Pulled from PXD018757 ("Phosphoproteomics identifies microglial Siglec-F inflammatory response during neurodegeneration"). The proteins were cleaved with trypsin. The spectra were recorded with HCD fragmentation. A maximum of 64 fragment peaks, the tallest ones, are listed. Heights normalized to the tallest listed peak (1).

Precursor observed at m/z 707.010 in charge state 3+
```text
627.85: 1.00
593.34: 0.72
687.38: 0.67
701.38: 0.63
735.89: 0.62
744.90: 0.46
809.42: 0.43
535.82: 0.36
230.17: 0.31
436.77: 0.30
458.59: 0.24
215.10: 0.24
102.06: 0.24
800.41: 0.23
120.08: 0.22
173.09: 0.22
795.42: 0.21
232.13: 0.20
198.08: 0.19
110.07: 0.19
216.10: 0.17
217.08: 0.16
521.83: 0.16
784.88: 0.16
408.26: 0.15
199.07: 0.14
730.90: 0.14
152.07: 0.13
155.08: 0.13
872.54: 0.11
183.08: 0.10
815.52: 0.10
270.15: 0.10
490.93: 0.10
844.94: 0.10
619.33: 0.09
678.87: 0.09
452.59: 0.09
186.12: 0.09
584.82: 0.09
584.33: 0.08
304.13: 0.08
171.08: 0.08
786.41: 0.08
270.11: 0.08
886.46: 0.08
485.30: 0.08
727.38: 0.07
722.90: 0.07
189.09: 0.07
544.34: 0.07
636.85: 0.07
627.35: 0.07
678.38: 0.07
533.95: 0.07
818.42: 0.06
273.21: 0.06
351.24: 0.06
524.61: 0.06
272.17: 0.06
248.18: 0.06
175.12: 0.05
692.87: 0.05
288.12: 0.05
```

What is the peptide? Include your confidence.
(tmt)-K(tmt)NNGPTDS(ph)FSEATNV
P(correct): 90%
Lower-ranked matches: (tmt)-K(tmt)NNGPTDSFS(ph)EATNV [5%]
Same sequence; the site is what is uncertain.

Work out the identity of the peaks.
E immonium (102.06); F immonium (120.08); int(GP) (155.08); int(AT) (173.09); int(TD-CO) (189.09); int(TD-H2O) (199.07); y2-NH3 (215.10); int(TN) (216.10); int(TD) (217.08); tag ion (230.17); y2 (232.13); int(SEA-H2O) (270.11); int(SEA) (288.12); b2²⁺ (351.24); b3²⁺ (408.26); b4²⁺ (436.77); b5²⁺ (485.30); b6²⁺ (535.82); b7-H2O²⁺ (584.33); b7-NH3²⁺ (584.82); b7²⁺ (593.34); b8-H3PO4²⁺ (627.85); b9-H3PO4²⁺ (701.38); b10-H3PO4²⁺ (744.90); b10-H2O²⁺ (784.88); b11-H3PO4²⁺ (809.42); b3 (815.52); b12-H3PO4²⁺ (844.94); b4 (872.54)

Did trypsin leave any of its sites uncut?
1 left uncut: after K1.